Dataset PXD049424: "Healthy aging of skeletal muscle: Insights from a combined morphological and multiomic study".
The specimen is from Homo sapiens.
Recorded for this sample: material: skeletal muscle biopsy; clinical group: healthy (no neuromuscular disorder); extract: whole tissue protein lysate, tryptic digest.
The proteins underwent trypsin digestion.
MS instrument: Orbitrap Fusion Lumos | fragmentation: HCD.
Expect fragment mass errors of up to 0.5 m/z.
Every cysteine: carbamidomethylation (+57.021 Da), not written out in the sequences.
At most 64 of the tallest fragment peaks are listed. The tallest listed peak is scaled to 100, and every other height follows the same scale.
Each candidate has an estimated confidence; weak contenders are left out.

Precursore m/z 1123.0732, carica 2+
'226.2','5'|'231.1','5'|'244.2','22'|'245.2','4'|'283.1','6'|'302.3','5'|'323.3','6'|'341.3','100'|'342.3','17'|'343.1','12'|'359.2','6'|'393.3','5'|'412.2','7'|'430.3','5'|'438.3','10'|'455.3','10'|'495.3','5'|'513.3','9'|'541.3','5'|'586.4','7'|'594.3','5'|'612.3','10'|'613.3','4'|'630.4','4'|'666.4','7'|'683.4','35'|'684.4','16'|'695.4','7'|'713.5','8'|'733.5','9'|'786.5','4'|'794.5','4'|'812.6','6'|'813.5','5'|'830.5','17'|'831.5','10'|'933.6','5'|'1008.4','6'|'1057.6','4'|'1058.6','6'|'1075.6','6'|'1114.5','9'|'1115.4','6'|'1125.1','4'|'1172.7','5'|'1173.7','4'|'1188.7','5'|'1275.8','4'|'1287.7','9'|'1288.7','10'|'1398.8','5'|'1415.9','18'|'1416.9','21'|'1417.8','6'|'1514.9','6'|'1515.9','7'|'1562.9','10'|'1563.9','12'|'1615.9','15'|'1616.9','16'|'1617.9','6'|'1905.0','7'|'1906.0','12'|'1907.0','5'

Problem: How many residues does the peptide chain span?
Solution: 21 residues in total.

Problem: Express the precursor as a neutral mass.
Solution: The neutral mass is 2244.132 Da, from (m/z − 1.00728) × 2.

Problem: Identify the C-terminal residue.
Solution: It is lysine (K).

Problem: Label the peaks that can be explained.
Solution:
m/z 244.2: y2 +PK
m/z 455.3: y4 +NP
m/z 586.4: y5 +M
m/z 683.4: y6 +P
m/z 1057.6: y9 +QVF
m/z 1172.7: y10 +D
m/z 1287.7: y11 +D
m/z 1514.9: y13 +VK
m/z 1615.9: y14 +T
m/z 231.1: b2 +TE
m/z 302.3: b3 +A
m/z 359.2: b4 +G
m/z 430.3: b5 +A
m/z 630.4: b7 +TV
m/z 1188.7: b12
m/z 1562.9: b15 +QVF
m/z 1905.0: b18 +PMN
m/z 226.2: y2-H2O
m/z 323.3: y3-H2O
m/z 438.3: y4-NH3
m/z 666.4: y6-NH3
m/z 412.2: b5-H2O
m/z 513.3: b6-H2O
m/z 612.3: b7-H2O
m/z 713.5: b8-H2O
m/z 1288.7: a13
m/z 341.3: y3 or b4-H2O
m/z 830.5: y7 or b9
m/z 1415.9: y12 or b14
m/z 1114.5: precursor-H2O++
m/z 613.3: b7-H2O 13C
m/z 684.4: y6 13C
m/z 1173.7: y10 13C
m/z 1563.9: b15 13C
m/z 1616.9: y14 13C

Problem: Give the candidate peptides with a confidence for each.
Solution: TEAGATVTVKDDQVFPMNPPK
P(correct): 90%

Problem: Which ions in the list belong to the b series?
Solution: b2, b3, b4, b5, b7, b12, b15 and b18.

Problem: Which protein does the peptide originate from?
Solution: Myosin-1 (MYH1, P12882), residues 64 to 84.

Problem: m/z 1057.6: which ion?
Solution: The identity of the m/z 1057.6 peak is y9: the last 9 residues (QVFPMNPPK), charge 1+.

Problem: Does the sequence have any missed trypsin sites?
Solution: 1; cleavage was missed after K10.